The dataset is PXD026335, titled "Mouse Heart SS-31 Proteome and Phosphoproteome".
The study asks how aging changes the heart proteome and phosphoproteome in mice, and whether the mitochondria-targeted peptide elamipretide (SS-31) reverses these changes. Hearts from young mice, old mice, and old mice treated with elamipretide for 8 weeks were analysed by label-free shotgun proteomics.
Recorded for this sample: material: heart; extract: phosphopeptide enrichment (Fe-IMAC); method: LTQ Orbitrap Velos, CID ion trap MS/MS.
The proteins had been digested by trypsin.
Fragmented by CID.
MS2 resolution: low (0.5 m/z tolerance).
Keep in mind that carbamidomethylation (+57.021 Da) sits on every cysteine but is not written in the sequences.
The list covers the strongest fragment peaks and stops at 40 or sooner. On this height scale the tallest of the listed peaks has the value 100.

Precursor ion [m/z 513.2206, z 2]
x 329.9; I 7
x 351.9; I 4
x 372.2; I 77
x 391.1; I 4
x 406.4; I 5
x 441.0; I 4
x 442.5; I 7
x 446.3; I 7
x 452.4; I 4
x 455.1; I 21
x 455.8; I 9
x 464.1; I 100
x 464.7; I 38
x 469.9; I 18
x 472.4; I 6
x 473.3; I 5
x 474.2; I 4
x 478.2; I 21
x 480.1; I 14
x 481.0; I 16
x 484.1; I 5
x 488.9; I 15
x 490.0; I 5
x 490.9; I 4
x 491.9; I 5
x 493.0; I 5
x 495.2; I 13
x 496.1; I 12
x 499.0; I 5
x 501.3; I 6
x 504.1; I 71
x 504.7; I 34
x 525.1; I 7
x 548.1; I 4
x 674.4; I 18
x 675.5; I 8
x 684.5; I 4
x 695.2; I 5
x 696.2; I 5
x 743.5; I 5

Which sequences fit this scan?
SPS(+79.97)PVSSER [0.85]; or S(+79.97)PSPVSSER [0.05]
Too few site-determining ions to place the modification firmly.

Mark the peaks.
p-H3PO4++ at 464.1; y7-H3PO4++ at 372.2; p-H2O++ at 504.1; y4+ at 478.2; y8++ at 469.9; y6+ at 674.4; y6+ iso1 at 675.5; y7-H3PO4+ at 743.5; b5+ at 548.1; y3+ at 391.1

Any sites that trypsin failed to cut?
No, none.